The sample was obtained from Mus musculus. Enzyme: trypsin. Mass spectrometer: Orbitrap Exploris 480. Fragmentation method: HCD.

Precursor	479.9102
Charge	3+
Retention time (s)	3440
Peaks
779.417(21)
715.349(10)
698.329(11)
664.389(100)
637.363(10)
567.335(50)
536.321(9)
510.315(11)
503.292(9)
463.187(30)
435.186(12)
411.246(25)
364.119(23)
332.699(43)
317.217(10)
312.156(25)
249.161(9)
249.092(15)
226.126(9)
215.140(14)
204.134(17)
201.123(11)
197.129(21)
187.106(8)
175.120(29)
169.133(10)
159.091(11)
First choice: M(ox)TDVPVDPGVVHR (99%)
Elemental formula: C61H100N18O20S
Precursor error: +0.4 ppm
Cleavages seen: 9 of 12
Neutral mass: 1436.709 Da
Peptide ends: one end was not made by the enzyme
Ion assignments:
175.120 y1
411.246 y3
510.315 y4
567.335 y5
664.389 y6
332.699 y6²⁺
779.417 y7
249.092 b2
364.119 b3
463.187 b4
169.133 VP-CO internal
197.129 VP internal
312.156 DVP internal